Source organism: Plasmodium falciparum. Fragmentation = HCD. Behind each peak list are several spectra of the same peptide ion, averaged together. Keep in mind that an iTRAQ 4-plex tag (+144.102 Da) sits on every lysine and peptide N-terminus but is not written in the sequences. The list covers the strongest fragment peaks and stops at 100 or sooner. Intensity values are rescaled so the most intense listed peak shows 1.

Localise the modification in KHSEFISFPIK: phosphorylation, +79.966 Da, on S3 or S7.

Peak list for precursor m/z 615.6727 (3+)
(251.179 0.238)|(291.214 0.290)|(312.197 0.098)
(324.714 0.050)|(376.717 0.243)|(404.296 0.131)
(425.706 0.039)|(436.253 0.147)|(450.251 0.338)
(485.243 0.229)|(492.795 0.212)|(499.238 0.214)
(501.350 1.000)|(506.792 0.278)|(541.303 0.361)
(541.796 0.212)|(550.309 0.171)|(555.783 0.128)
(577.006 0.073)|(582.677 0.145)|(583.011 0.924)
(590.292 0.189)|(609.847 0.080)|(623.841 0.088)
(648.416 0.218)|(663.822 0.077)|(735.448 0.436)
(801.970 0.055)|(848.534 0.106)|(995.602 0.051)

The modification is placed on S3, which gives KHS(ph)EFISFPIK. b5++ at 499.238, b6++ at 555.783 and y5 at 735.448: consistent with S3, not with S7.

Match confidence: 0.99
Ion assignments:
501.350	y3
583.011	p-H3PO4+++
735.448	y5
450.251	b5-H3PO4++
291.214	y1
506.792	b6-H3PO4++
376.717	b4-H3PO4++
251.179	y3++
648.416	y4
499.238	b5++
590.292	b7-H2O++
550.309	b7-H3PO4++
404.296	y2
555.783	b6++
848.534	y6
312.197	b3-H3PO4++
623.841	b8-H3PO4++
663.822	b8-H2O++
995.602	y7
324.714	y4++
425.706	b4++